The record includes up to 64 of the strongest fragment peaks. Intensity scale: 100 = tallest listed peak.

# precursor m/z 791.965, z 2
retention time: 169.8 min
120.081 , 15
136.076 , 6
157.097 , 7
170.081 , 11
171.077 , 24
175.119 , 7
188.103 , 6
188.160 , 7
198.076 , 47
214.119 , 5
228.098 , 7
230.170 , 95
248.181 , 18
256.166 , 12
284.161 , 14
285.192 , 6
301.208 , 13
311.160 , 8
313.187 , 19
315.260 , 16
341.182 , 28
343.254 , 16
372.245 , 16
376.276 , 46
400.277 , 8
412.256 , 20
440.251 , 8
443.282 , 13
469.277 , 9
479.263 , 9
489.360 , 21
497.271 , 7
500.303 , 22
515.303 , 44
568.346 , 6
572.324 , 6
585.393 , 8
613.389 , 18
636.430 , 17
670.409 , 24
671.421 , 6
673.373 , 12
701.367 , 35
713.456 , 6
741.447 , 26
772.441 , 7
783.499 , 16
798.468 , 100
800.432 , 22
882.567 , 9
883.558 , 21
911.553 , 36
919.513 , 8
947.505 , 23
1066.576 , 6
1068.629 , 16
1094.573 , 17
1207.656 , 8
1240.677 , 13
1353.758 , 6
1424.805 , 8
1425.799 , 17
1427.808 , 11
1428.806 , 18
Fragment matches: 376.28 is y1+, 489.36 is y2+, 636.43 is y3+, 783.50 is y4+, 882.57 is y5+, 1068.63 is y7+, 1240.68 is y9+, 343.25 is b1+, 400.28 is b2+, 515.30 is b3+, 572.32 is b4+, 701.37 is b5+, 800.43 is b6+, 947.51 is b7+, 1094.57 is b8+, 1207.66 is b9+, 315.26 is a1+, 673.37 is a5+, 772.44 is a6+, 919.51 is a7+, 1066.58 is a8+, 120.08 is imm(F), 230.17 is tag ion
Peptide: [TMT6plex]-LGDGEVFFLK[TMT6plex]
Chance of being right: 99%
Mods: a TMT 6/10/11-plex tag on the N-terminus and a TMT 6/10/11-plex tag on K10 | Formula: C70[13C]8H121N13[15N]2O19 | Explained intensity: 42% | Organism: Homo sapiens

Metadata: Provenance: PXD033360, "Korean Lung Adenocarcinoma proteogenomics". Derived from Homo sapiens. Conditions of this sample: material: lung tissue; clinical group: never-smoker lung adenocarcinoma without EGFR or ALK alteration; extract: tryptic peptides, high-pH reversed-phase fraction, global proteome; fraction: 10. The enzyme used for digestion was trypsin. Which instrument and fragmentation? Q Exactive and HCD.